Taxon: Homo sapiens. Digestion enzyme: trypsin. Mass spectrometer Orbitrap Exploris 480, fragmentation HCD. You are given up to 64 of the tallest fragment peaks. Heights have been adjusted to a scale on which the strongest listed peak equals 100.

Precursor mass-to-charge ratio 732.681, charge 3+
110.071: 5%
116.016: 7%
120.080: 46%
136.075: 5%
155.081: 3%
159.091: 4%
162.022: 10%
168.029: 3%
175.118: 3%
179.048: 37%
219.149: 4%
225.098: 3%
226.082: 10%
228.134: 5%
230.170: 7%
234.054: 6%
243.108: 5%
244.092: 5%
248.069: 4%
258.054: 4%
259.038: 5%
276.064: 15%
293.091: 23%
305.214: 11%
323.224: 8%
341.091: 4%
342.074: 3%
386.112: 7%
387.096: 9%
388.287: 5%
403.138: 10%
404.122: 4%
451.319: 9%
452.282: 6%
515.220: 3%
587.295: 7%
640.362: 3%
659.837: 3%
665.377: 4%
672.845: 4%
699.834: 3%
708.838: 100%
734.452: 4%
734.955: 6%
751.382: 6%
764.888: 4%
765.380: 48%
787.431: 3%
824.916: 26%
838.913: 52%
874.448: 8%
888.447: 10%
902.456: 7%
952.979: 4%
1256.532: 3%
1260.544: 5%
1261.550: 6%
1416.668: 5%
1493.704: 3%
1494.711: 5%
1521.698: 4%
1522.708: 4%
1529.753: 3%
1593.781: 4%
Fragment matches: 179.048 = y1 +C(cam); 293.091 = y2 +N; 452.282 = b1 +(tmtpro)-F; 640.362 = b3 +ST; 787.431 = b4 +F; 902.456 = b5 +D; 587.295 = b7^2+ +RD; 1416.668 = b9 +QD; 708.838 = b9^2+; 1529.753 = b10 +L; 765.380 = b10^2+; 838.913 = b11^2+ +F; 888.447 = b12^2+ +V; 276.064 = y2-17; 403.138 = y3-18; 404.122 = y3-17; 699.834 = b9-18^2+; 228.134 = int. VQ; 243.108 = int. QN; 244.092 = int. DQ; 515.220 = int. DRDQ; 120.080 = imm. F; 305.214 = intact tag
Candidate: (tmtpro)-FSTFDRDQDLFVQNC(cam) (prob. 0.99)
Share of listed intensity explained: 64% | Bond coverage: 11 of 14 | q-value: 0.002 | From protein: Microfibril-associated glycoprotein 4 (MFAP4, P55083) | Species: Homo sapiens | Precursor neutral mass: 2195.021 Da | Termini: one end was not made by the enzyme | Order not shown by the fragments: S2-T3, R6-D7, Q8-D9